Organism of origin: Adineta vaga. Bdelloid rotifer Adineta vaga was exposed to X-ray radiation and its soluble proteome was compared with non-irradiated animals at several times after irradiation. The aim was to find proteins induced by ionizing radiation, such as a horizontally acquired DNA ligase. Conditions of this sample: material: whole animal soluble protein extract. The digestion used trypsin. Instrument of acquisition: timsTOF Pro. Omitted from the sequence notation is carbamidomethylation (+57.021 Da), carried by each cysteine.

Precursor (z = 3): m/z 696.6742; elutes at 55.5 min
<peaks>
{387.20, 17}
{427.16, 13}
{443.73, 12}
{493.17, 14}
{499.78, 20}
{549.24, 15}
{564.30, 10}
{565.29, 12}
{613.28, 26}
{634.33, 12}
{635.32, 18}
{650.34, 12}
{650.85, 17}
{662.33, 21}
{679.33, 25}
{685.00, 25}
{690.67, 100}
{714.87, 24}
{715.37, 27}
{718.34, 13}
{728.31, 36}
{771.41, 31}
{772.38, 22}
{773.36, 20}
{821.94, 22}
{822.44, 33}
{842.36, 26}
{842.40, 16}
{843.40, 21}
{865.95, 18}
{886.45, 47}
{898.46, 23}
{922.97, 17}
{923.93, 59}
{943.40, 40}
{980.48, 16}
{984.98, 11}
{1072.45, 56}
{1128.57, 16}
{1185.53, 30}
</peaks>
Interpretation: QIYTFHIIETDNSEYSK
Match probability: 98%
Modified residues: none | Chemical formula: C94H138N22O32 | Calculated monoisotopic mass: 2086.9848 Da | Error: +7.7 ppm | Intensity explained: 58% | Bonds covered: 9 of 16 | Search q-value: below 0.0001 | Precursor neutral mass: 2087.001 Da
Identified fragments: 690.67 p-H2O³⁺ | 923.93 y15²⁺ | 1072.45 y9 | 886.45 b7-NH3 | 943.40 y8 | 1185.53 y10 | 842.36 y7 | 613.28 y5 | 772.38 b6-H2O | 499.78 b8-H2O²⁺ | 773.36 b6-NH3 | 635.32 b5-H2O | 387.20 b3-H2O | 980.48 y16²⁺ | 1128.57 b9-NH3 | 842.40 y14²⁺ | 549.24 internal YTFH | 718.34 y12²⁺ | 443.73 b7-NH3²⁺ | 564.30 b9-H2O²⁺